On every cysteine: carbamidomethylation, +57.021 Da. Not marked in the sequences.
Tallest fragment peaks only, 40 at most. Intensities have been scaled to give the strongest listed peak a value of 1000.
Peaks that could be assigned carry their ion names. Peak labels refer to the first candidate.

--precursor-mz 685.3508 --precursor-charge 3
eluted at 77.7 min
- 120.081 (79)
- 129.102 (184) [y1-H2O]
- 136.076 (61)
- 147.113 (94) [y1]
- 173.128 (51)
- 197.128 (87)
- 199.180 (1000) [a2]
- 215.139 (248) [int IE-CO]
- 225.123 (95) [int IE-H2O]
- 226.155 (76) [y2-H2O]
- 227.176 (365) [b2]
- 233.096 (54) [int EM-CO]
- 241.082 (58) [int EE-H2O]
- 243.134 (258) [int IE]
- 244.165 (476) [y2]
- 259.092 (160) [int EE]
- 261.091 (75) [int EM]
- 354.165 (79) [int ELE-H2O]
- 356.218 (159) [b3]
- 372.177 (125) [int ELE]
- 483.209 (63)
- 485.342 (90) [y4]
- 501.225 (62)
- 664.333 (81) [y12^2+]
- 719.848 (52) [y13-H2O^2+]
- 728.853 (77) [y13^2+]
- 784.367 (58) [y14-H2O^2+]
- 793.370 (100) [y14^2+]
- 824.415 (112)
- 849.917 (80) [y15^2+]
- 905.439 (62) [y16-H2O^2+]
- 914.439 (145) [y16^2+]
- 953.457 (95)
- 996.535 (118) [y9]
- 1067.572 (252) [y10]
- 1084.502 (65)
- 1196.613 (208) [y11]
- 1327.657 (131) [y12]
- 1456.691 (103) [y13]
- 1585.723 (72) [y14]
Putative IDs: {"LIELEEMEAN(-nh3)GELDKLPK": "moderate, 70%"}

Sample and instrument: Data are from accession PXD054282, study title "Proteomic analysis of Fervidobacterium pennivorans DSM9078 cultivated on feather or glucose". The sample originates from Fervidobacterium pennivorans DSM 9078. Experimental condition: strain: DSM 9078; genome: CP003260. enzyme=trypsin. Instrument | Orbitrap Exploris 480.